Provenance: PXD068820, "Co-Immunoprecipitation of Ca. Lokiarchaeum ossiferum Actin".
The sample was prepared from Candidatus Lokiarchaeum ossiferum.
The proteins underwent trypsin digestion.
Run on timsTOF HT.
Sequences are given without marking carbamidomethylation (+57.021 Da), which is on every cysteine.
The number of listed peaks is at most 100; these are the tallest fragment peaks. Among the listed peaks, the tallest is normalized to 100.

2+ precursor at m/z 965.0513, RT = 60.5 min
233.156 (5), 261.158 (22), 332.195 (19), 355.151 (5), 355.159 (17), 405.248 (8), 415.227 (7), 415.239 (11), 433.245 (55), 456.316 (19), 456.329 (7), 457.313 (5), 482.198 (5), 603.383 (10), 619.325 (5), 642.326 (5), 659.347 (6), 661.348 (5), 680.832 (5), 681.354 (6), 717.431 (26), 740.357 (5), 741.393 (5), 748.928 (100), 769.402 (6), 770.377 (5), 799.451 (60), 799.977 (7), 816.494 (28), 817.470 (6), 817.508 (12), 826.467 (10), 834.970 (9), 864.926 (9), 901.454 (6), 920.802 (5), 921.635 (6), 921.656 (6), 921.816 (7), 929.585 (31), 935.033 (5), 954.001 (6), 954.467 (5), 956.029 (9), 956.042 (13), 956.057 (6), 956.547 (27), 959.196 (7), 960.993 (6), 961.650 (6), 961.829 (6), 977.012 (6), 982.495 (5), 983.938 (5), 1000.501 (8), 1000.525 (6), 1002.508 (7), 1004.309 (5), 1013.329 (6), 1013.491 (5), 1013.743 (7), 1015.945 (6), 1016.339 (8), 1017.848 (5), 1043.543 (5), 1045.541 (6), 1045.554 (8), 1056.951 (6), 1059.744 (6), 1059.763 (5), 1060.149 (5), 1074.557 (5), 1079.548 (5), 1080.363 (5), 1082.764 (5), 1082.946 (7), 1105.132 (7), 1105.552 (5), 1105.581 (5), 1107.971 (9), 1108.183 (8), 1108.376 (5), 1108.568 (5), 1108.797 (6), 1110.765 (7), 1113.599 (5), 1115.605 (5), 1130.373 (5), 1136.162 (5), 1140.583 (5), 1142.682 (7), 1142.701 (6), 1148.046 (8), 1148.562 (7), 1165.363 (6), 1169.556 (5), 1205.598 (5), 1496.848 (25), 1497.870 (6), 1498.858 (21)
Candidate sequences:
- FLATPEQNVIVNFPVIK: 99%
Chemical formula: C92H145N21O24
Bonds covered: 11 of 16
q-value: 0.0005
Protein match: Glutamate dehydrogenase (NEF87_004430, A0ABY6HX83)
Location: 28-44
Organism: Candidatus Lokiarchaeum
Stretches of unproven order: F1-L2, P5-E6, P14-K17
What each peak is: 261.16 [b2], 332.20 [b3], 355.16 [PEQ internal], 405.25 [a4], 415.24 [b4-H2O], 433.25 [b4], 456.32 [y4], 603.38 [y5], 659.35 [b6], 681.35 [PEQNVI internal], 717.43 [y6], 748.93 [y13++], 769.40 [b7-H2O], 770.38 [b7-NH3], 799.45 [y14++], 816.49 [y7], 826.47 [y15-NH3++], 834.97 [y15++], 901.45 [b8], 929.59 [y8], 956.04 [precursor-H2O++], 956.55 [precursor-NH3++], 982.50 [b9-H2O], 1000.50 [b9], 1113.60 [b10], 1142.70 [y10], 1496.85 [y13]